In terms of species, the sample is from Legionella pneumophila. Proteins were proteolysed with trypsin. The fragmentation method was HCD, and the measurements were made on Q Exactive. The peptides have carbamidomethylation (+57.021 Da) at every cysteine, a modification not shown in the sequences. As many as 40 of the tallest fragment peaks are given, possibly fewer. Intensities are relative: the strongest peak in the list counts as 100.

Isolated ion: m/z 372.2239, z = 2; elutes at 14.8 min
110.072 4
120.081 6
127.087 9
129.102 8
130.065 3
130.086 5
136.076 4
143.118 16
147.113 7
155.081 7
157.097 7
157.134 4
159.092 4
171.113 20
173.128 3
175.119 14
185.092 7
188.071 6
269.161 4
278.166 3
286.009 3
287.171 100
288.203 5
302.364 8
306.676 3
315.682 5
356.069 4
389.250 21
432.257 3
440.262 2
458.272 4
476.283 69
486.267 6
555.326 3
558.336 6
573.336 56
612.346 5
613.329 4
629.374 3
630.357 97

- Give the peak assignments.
  y1 +R at 175.119, y2 +L at 288.203, y3 +T at 389.250, y4 +S at 476.283, y5 +P at 573.336, y5^2+ at 287.171, y6 +G at 630.357, y6^2+ at 315.682, b2 +LG at 171.113, y4-H2O at 458.272, y5-H2O at 555.326, y5-H2O^2+ at 278.166, y6-H2O at 612.346, y6-NH3 at 613.329, y6-H2O^2+ at 306.676, a2 at 143.118, internal-GP-CO at 127.087, internal-GP at 155.081, internal-PS-CO at 157.097, internal-PS at 185.092

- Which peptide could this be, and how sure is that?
  - LGPSTLR [99%]

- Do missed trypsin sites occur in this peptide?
  None present.

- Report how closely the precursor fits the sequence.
  The expected m/z is 372.2241, making the error -0.7 ppm.

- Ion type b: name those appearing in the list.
  b2.

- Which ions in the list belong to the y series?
  y1, y2, y3, y4, y5 and y6.